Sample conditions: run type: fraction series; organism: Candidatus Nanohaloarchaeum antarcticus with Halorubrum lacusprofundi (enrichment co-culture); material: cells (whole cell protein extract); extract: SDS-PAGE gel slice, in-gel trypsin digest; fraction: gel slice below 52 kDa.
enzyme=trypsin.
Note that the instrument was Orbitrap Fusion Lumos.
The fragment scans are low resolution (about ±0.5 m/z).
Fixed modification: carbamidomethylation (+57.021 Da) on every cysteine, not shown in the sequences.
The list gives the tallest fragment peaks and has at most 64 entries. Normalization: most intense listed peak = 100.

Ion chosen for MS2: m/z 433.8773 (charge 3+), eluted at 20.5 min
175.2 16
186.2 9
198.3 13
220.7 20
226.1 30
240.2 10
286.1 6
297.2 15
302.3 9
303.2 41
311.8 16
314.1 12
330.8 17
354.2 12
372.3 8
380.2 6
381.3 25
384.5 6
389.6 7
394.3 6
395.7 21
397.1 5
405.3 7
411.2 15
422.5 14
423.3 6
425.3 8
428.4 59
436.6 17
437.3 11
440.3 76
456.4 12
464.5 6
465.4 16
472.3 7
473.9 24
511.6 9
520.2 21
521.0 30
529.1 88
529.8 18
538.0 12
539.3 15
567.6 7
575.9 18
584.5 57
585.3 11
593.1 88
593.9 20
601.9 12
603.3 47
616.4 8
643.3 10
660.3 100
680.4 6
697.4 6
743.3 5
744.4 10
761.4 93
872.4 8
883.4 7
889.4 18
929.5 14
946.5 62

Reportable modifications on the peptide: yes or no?
Nope.

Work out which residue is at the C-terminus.
R = arginine.

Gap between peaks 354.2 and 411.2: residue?
A residue mass of 57.0, that of glycine (G), matches the observed gap of 57.0.

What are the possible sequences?
PQQGQTGYHQR
ID confidence: 99%

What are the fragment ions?
175.2 = y1+, 303.2 = y2+, 440.3 = y3+, 603.3 = y4+, 302.3 = y4++, 660.3 = y5+, 330.8 = y5++, 761.4 = y6+, 381.3 = y6++, 889.4 = y7+, 946.5 = y8+, 473.9 = y8++, 538.0 = y9++, 601.9 = y10++, 226.1 = b2+, 354.2 = b3+, 411.2 = b4+, 539.3 = b5+, 697.4 = b7+, 286.1 = y2-NH3+, 643.3 = y5-NH3+, 743.3 = y6-H2O+, 744.4 = y6-NH3+, 372.3 = y6-H2O++, 872.4 = y7-NH3+, 929.5 = y8-NH3+, 394.3 = b4-NH3+, 311.8 = b6-H2O++, 680.4 = b7-NH3+, 220.7 = y3++ or y5+++

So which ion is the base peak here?
The peak at m/z 660.3 belongs to y5+, i.e. the last 5 residues (GYHQR), charge 1+.

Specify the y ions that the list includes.
y1, y2, y3, y4, y5, y6, y7, y8, y9 and y10.